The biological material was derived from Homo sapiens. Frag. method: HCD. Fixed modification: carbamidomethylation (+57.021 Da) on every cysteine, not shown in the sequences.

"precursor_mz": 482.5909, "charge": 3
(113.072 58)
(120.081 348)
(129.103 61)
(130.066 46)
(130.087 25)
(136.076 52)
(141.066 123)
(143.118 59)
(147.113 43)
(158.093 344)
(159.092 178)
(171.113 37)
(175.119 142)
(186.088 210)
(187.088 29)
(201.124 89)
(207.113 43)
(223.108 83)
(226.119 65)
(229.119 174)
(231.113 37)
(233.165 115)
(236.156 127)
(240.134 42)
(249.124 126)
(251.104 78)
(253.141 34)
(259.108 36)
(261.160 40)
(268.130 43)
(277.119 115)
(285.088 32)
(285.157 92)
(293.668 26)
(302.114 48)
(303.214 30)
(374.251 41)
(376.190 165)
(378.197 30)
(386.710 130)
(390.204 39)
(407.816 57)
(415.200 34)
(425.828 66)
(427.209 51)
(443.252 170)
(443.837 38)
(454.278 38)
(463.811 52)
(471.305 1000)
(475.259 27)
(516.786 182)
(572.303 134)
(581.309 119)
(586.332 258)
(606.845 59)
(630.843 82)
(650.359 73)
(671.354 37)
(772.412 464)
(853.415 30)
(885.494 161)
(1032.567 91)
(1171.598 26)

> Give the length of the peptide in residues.
Number of residues: 12.

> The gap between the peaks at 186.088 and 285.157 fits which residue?
The spacing of 99.069 matches valine (V), whose residue mass is 99.068.

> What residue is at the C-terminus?
Arginine (R).

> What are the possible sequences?
NAVEFLWDPAKR 0.99

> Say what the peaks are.
imm F at 120.081, internal-AV-28 at 143.118, a2 at 158.093, imm W at 159.092, internal-AV at 171.113, y1 at 175.119, b2 at 186.088, internal-VE-28 at 201.124, internal-VE at 229.119, internal-FL-28 at 233.165, y4^2 at 236.156, internal-EF-28 at 249.124, internal-EF-18 at 259.108, internal-FL at 261.160, b3-17 at 268.130, internal-EF at 277.119, b3 at 285.157, y5^2 at 293.668, internal-WD at 302.114, y2 at 303.214, y3 at 374.251, internal-VEF at 376.190, y6-17^2 at 378.197, y6^2 at 386.710, internal-EFL at 390.204, internal-LWD at 415.200, y7^2 at 443.252, y4-17 at 454.278, y4 at 471.305, y8^2 at 516.786, y9-18^2 at 572.303, y9^2 at 581.309, y5 at 586.332, y10^2 at 630.843, y6 at 772.412, y7 at 885.494, y8 at 1032.567

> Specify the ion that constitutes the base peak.
The peak at m/z 471.305 belongs to y4, i.e. the last 4 residues (PAKR), charge 1+.